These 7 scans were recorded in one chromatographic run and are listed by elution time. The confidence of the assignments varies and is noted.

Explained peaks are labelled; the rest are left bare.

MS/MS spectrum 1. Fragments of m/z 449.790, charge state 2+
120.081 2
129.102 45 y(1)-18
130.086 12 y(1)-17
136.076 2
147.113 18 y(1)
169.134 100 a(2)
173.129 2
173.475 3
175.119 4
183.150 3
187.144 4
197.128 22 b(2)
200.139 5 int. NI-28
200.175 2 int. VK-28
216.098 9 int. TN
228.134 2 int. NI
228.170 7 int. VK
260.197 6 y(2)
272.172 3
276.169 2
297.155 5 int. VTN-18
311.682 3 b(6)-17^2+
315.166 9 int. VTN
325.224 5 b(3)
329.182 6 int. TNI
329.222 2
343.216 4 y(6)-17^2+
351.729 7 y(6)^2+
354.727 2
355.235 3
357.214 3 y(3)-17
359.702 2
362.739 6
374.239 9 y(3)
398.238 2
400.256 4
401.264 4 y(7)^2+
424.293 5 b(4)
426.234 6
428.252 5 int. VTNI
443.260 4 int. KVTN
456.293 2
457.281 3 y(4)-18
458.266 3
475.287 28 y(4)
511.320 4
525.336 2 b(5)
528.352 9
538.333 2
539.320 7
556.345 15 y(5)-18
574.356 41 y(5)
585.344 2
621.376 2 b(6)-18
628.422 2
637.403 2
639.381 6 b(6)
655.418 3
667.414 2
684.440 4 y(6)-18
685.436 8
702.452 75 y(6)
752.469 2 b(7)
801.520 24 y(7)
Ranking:
  PVKVTNIK - firm
Modified residues: none
Observed mass: 897.565 Da

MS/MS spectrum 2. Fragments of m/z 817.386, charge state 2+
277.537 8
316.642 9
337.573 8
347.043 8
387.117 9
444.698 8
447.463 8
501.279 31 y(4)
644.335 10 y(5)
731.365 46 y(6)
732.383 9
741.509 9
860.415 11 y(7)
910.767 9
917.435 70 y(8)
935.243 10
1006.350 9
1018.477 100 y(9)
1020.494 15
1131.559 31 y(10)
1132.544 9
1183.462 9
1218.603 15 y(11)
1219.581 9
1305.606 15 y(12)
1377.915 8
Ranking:
  VDNSSLTGESE[Methyl]PQTR - good
Modified residues: methylation on E11
Observed mass: 1632.757 Da

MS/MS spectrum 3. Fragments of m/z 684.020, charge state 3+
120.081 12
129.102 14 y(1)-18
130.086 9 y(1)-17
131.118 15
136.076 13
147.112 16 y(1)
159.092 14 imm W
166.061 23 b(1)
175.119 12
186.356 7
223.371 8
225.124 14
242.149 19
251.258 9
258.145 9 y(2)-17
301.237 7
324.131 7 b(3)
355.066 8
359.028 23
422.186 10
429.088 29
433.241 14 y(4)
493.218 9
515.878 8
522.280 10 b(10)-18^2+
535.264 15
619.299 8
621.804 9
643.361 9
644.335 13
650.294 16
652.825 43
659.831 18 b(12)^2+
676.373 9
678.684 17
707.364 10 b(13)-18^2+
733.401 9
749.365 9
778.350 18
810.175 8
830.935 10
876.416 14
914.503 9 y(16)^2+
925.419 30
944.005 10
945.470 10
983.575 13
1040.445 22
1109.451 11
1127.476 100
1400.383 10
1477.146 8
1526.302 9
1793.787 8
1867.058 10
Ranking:
  [Formyl]-HGTLRPGVTNEQLWSAQK - tentative
Observed mass: 2049.038 Da

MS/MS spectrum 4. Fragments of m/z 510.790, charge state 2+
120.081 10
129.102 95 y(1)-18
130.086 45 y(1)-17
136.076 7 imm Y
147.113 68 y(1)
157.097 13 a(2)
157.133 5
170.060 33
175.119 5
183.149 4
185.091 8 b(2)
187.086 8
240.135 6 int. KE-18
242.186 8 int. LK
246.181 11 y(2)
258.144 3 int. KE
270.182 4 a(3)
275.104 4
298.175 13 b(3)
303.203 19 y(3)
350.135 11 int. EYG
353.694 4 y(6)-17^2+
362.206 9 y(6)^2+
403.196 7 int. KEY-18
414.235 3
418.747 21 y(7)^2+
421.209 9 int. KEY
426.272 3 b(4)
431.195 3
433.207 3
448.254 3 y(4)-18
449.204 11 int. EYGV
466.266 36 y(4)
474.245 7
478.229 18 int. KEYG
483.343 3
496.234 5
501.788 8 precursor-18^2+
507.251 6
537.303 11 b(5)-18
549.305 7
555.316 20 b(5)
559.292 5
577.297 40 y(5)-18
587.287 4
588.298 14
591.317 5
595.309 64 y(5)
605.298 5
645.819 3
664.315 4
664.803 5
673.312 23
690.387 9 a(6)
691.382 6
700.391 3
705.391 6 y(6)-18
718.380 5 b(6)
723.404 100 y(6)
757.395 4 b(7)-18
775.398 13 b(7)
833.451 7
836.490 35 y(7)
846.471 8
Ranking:
  [Formyl]-GVLKEYGVK - good
Modified residues: formylation on the N-terminus
Observed mass: 1019.565 Da

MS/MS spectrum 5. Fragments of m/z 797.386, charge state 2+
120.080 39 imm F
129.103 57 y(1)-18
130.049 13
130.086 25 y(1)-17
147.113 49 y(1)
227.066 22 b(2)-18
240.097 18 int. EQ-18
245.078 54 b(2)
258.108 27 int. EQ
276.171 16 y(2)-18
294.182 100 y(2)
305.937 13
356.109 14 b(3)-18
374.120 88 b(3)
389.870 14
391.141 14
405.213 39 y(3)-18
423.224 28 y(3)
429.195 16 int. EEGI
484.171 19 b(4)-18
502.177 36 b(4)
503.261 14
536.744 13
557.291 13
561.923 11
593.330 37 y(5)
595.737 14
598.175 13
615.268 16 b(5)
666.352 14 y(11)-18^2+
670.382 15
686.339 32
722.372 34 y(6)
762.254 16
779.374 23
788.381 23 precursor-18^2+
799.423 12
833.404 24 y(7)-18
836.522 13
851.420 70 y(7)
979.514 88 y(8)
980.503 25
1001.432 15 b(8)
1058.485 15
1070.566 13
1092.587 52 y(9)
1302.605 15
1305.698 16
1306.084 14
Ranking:
  [Formyl]-SEEQLKEEGIEFK - good
Modified residues: formylation on the N-terminus
Observed mass: 1592.757 Da

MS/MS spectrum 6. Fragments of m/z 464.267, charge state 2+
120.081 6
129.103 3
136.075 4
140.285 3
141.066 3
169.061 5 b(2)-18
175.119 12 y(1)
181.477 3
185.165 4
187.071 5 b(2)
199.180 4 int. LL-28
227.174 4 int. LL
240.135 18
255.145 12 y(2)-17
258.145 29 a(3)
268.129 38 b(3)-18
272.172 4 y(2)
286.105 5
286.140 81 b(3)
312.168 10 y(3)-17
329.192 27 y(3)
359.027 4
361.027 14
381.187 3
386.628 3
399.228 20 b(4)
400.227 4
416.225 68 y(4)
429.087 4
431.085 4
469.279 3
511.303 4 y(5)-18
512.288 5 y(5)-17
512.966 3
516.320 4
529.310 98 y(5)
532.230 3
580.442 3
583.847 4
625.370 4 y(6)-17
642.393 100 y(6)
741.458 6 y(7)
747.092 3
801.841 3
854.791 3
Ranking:
  [Formyl]-GTVLLSGPR - good
Modified residues: formylation on the N-terminus
Observed mass: 926.519 Da

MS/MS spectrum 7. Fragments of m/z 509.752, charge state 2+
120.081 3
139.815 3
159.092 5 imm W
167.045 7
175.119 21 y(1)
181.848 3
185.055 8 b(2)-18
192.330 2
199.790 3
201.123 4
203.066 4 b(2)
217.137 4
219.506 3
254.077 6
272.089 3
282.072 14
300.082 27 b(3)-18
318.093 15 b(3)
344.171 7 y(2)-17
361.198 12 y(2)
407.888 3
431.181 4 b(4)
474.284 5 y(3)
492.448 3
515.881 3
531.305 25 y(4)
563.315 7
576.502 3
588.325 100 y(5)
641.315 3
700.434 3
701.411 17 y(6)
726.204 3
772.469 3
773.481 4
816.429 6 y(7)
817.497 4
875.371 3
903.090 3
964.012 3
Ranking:
  [Formyl]-SSDLGGLWR - good
Modified residues: formylation on the N-terminus
Observed mass: 1017.489 Da

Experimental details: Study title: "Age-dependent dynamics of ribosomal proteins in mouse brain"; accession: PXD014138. The sample was taken from Mus musculus. The study examines how ribosomal protein composition changes with age in mouse brain tissues (cerebellum, hippocampus, cortex) compared with liver. Monosomes and polysomes were isolated at juvenile, young adult and mature adult ages and their proteins quantified by LC-MS/MS. Only one run is present, which appears to be a spectral library acquisition. Conditions of this sample: strain: CD-1 IGS. The enzyme used for digestion was trypsin. Spectra from Orbitrap Fusion.